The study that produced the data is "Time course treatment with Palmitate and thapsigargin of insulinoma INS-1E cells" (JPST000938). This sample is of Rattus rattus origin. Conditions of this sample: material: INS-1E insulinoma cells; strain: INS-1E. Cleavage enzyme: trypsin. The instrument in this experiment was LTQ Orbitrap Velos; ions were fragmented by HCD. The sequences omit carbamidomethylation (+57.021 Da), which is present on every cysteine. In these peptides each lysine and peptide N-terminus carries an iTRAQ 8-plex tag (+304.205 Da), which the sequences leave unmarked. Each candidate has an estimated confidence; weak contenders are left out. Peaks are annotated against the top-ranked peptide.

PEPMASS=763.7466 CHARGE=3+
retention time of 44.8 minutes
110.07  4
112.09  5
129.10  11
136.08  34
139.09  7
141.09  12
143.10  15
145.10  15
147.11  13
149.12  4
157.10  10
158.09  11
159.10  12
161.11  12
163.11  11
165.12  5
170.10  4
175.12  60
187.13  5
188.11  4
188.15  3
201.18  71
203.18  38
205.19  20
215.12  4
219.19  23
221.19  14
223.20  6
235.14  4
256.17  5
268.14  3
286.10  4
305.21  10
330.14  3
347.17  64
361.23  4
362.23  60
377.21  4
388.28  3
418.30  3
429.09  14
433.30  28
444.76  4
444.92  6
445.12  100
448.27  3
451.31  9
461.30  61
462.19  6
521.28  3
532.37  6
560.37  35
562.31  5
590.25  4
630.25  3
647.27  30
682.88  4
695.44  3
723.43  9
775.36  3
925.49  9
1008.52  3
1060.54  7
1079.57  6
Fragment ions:
| m/z | ion |
|---|---|
| 175.12 | y1 |
| 347.17 | y3 |
| 462.19 | y4 |
| 590.25 | y5 |
| 647.27 | y6 |
| 1079.57 | y7 |
| 682.88 | y10++ |
| 362.23 | b1 |
| 461.30 | b2 |
| 560.37 | b3 |
| 723.43 | b4 |
| 925.49 | b6 |
| 158.09 | y1-NH3 |
| 330.14 | y3-NH3 |
| 630.25 | y6-NH3 |
| 1008.52 | b7-H2O |
| 433.30 | a2 |
| 532.37 | a3 |
| 695.44 | a4 |
| 112.09 | imm R-NH3 |
| 136.08 | imm Y |
| 305.21 | cleaved tag |
Putative IDs:
#1 GVVYSDTALKGQDGDR (prob. 99%)
PTMs: only the fixed ones
Formula: C84[13C]14H161N27[15N]2O33
Theoretical neutral mass: 2288.2222 Da
Error: -1.8 ppm
Explained intensity: 47%
Bond coverage: 11 of 15
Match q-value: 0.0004
Protein: Death domain-containing membrane protein NRADD (Nradd, Q8K5A9)
Location: 8-23
Measured neutral mass: 2288.218 Da
Order not fixed by the main ion series: S5-D6, T7-L9, G14-D15